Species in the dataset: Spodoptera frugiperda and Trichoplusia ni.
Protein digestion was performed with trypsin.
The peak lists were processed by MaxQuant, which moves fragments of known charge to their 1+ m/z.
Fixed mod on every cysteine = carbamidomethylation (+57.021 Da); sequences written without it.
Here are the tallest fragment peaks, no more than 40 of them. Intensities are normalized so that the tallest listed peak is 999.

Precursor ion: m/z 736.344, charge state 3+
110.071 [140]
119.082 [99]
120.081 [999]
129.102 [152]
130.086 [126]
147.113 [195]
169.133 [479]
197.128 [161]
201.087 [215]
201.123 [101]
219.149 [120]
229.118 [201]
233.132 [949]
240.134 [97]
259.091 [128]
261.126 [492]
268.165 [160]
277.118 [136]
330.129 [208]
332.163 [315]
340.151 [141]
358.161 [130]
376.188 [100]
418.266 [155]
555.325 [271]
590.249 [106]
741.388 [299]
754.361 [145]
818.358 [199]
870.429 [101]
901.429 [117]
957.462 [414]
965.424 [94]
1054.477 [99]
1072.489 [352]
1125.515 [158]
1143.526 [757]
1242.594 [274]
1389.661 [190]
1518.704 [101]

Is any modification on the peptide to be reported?
Yes: oxidation on M1.

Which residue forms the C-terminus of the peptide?
That is lysine (K).

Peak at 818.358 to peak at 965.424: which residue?
Spacing 147.066 -> phenylalanine (F), residue mass 147.068.

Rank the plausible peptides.
M[Oxidation]LAEEVEFVADSEGEHGTLK
Conf.: secure

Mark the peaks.
* 110.071 = immonium H
* 120.081 = immonium F
* 129.102 = y1-H2O
* 130.086 = y1-NH3
* 147.113 = y1
* 197.128 = b2-CH4SO
* 201.087 = AE internal
* 201.123 = y4-NH3(2+)
* 229.118 = EV internal
* 233.132 = a2
* 259.091 = EE internal
* 261.126 = b2
* 268.165 = b3-CH4SO
* 277.118 = EF internal
* 330.129 = AEE internal
* 332.163 = b3
* 340.151 = EEV-H2O internal
* 358.161 = EEV internal
* 376.188 = VEF internal
* 418.266 = y4
* 555.325 = y5
* 590.249 = b5
* 741.388 = y7
* 754.361 = b7-CH4SO
* 818.358 = b7
* 870.429 = y8
* 901.429 = b8-CH4SO
* 957.462 = y9
* 965.424 = b8
* 1054.477 = y10-H2O
* 1072.489 = y10
* 1125.515 = y11-H2O
* 1143.526 = y11
* 1242.594 = y12
* 1389.661 = y13
* 1518.704 = y14

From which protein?
Pre-rRNA-processing protein TSR1 homolog (LOC118262148, A0A9R0E2N4, Spodoptera frugiperda), residues 252 to 271.

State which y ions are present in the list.
y1, y4, y5, y7, y8, y9, y10, y11, y12, y13 and y14.

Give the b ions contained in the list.
b2, b3, b5, b7 and b8.

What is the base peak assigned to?
Peak m/z 120.081 -> immonium F: the immonium ion of phenylalanine.